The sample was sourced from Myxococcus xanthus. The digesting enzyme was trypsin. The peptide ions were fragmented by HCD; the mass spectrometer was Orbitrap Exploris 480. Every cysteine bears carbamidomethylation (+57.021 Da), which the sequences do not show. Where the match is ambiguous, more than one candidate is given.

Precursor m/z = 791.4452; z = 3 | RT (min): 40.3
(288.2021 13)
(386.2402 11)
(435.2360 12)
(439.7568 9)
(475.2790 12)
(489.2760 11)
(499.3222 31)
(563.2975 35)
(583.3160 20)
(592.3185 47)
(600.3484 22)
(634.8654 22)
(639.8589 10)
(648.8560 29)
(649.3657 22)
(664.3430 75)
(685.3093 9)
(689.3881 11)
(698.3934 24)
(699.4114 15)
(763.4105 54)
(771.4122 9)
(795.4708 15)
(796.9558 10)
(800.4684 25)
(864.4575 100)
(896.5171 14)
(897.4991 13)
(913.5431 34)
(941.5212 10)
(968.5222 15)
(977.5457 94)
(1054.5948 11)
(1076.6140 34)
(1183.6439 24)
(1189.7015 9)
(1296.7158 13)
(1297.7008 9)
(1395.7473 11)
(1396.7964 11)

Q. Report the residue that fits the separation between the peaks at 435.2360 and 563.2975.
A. The gap equals 128.0615 and corresponds to glutamine (Q), which has a residue mass of 128.0586.

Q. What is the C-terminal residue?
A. Residue: arginine (R).

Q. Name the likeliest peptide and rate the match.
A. {"LSGKLPAGATATDLVLTVTQM[Oxidation]LR": "99%"}

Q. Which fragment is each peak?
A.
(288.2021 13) y2
(386.2402 11) b4
(435.2360 12) y3
(439.7568 9) b10-H2O++
(475.2790 12) b11-H2O++
(489.2760 11) y8++
(499.3222 31) b5
(563.2975 35) y4
(583.3160 20) b13-H2O++
(592.3185 47) b13++
(600.3484 22) y5-CH4SO
(634.8654 22) n/a
(639.8589 10) b14-H2O++
(648.8560 29) b14++
(649.3657 22) n/a
(664.3430 75) y5
(685.3093 9) n/a
(689.3881 11) b15-H2O++
(698.3934 24) b15++
(699.4114 15) y6-CH4SO
(763.4105 54) y6
(771.4122 9) n/a
(795.4708 15) b9
(796.9558 10) b17-NH3++
(800.4684 25) n/a
(864.4575 100) y7
(896.5171 14) b10
(897.4991 13) n/a
(913.5431 34) y8-CH4SO
(941.5212 10) n/a
(968.5222 15) n/a
(977.5457 94) y8
(1054.5948 11) n/a
(1076.6140 34) y9
(1183.6439 24) b13
(1189.7015 9) y10
(1296.7158 13) b14
(1297.7008 9) n/a
(1395.7473 11) n/a
(1396.7964 11) n/a

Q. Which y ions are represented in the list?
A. y2, y3, y4, y5, y6, y7, y8, y9 and y10.